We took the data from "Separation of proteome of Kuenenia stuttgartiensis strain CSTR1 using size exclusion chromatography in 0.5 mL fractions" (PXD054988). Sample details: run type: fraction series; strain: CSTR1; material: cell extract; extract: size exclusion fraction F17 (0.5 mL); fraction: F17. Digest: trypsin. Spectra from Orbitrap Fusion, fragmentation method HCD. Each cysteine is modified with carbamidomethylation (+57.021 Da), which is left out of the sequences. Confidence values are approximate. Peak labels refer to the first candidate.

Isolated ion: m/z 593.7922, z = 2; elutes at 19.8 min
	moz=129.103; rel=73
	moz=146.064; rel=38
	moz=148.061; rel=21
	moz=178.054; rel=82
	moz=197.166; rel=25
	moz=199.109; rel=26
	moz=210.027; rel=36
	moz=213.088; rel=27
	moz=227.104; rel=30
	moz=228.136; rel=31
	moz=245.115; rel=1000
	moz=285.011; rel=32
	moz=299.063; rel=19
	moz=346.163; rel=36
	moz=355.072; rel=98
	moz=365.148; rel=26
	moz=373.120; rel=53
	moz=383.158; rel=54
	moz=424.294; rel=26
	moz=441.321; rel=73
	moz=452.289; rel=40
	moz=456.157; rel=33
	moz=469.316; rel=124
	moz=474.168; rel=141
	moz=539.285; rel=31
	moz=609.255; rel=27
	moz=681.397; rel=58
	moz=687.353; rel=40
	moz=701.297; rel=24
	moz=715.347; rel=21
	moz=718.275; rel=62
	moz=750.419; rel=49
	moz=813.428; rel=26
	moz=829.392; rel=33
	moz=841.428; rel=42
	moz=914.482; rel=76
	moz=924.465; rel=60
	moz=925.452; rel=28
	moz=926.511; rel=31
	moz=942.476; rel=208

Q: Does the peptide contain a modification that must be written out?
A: No.

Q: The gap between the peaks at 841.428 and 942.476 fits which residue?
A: Observed 101.048, residue mass 101.048, matched to threonine (T).

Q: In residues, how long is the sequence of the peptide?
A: Length: 10 residues.

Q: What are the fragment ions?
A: y1 148.06 | y2 245.12 | y3 346.16 | y6 718.28 | b4 469.32 | b6 681.40 | b7 841.43 | b8 942.48 | y2-18 227.10 | b4-17 452.29 | b8-18 924.47 | b8-17 925.45 | a4 441.32 | a7 813.43 | a8 914.48 | internal-TP 199.11 | internal-PD 213.09 | internal-IN 228.14 | internal-PDC 373.12 | internal-PDCT 474.17

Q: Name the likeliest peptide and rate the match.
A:
1. KINLPDCTPE, 99%